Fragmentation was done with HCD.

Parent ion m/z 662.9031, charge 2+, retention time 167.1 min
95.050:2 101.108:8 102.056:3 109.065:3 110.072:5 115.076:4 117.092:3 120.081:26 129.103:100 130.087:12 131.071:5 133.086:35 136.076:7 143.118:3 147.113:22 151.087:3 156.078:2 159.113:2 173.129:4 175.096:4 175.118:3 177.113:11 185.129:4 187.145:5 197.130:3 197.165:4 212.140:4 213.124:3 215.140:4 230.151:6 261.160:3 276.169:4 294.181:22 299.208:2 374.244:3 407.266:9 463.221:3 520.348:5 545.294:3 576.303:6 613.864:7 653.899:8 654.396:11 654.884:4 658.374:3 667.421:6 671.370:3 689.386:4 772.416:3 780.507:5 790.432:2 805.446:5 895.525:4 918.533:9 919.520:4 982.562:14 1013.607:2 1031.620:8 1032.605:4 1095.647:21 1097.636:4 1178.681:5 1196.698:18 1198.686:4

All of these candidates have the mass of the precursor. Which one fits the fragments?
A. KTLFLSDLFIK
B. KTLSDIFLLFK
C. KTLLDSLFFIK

Answer B: KTLSDIFLLFK.

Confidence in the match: high
Peak labels: 129.103 y1-H2O | 120.081 imm(F) | 147.113 y1 | 294.181 y2 | 1095.647 y9 | 1196.698 y10 | 982.562 y8 | 130.087 y1-NH3 | 654.396 parent-H2O²⁺ isotope | 918.533 b8 | 407.266 y3 | 101.108 a1 | 1031.620 b9 | 653.899 parent-H2O²⁺ | 230.151 b2 | 667.421 y5 | 1178.681 b10 | 805.446 b7 | 520.348 y4 | 187.145 TL-CO internal | 780.507 y6 | 215.140 TL internal | 895.525 y7 | 212.140 b2-H2O | 276.169 y2-H2O | 658.374 b6 | 545.294 b5 | 213.124 b2-NH3 | 197.130 TL-H2O internal | 463.221 SDIF internal | 261.160 IF internal | 374.244 IFL internal | 1013.607 b9-H2O